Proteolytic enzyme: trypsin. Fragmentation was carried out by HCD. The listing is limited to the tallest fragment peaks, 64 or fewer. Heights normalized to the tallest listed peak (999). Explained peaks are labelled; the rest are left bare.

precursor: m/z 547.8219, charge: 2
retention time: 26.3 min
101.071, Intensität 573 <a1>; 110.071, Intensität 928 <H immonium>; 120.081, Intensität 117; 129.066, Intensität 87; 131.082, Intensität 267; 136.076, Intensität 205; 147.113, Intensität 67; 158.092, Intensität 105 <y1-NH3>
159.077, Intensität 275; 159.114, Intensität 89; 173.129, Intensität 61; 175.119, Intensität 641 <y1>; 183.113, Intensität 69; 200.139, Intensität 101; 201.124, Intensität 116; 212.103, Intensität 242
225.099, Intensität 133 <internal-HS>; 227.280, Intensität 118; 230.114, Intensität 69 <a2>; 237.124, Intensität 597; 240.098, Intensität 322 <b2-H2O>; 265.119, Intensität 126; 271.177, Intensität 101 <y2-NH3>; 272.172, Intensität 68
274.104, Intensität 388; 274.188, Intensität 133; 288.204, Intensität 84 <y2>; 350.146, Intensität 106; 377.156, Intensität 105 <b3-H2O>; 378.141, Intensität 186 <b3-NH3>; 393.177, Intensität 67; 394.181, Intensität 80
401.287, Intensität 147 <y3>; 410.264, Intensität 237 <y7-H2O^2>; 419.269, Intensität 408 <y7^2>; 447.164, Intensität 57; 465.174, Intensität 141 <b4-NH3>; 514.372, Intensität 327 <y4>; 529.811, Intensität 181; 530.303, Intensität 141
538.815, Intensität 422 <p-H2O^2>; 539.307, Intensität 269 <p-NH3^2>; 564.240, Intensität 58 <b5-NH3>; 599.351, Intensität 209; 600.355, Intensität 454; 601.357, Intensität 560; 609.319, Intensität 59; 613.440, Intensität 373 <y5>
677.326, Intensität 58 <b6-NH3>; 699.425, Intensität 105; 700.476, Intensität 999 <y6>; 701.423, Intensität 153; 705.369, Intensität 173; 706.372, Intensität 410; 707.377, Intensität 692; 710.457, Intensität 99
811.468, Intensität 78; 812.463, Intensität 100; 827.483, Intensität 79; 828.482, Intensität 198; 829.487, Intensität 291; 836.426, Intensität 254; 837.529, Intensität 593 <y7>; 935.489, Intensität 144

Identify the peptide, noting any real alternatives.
{"QEHSVILIR": 0.99}

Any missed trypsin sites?
No site was missed.

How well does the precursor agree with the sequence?
The mass error is +4.4 ppm, as the calculated m/z is 547.8195.

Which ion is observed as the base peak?
The signal at m/z 700.476 is annotated y6: the last 6 residues (SVILIR), charge 1+.